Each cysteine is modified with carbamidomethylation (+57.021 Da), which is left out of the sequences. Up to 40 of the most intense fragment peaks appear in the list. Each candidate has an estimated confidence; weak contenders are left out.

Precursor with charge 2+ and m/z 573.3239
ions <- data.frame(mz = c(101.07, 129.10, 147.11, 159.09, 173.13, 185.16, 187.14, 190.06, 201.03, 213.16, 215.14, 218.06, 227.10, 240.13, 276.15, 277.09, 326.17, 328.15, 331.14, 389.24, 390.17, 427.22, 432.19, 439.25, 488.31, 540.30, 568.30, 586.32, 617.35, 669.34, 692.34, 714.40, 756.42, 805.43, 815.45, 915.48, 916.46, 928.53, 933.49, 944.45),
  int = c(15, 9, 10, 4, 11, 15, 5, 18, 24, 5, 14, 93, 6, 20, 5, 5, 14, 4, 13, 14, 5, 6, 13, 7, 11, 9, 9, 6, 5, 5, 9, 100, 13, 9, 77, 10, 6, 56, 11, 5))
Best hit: LVQLSESEIK 90%
Mods: none | Chemical formula: C50H88N12O18 | Matched intensity: 17% | Cleavages seen: 5 of 9 | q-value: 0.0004 | Neutral mass: 1144.633 Da
Marked peaks: 101.07 -> Q immonium, 185.16 -> a2, 389.24 -> y3, 933.49 -> y8, 147.11 -> y1, 915.48 -> y8-H2O, 805.43 -> y7, 692.34 -> y6, 129.10 -> y1-H2O, 916.46 -> y8-NH3, 213.16 -> b2

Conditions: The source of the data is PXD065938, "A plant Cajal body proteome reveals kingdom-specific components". In terms of species, the sample is from Nicotiana benthamiana. Recorded for this sample: material: leaf nuclear fractions and isolated Cajal bodies; extract: fluorescence-activated sorted nuclei and particles, crosslink reversed; method: label-free, Orbitrap Exploris 480, top20 HCD; pooled peak list. Digestion: trypsin. Note that fragments of known charge are reported as if singly charged.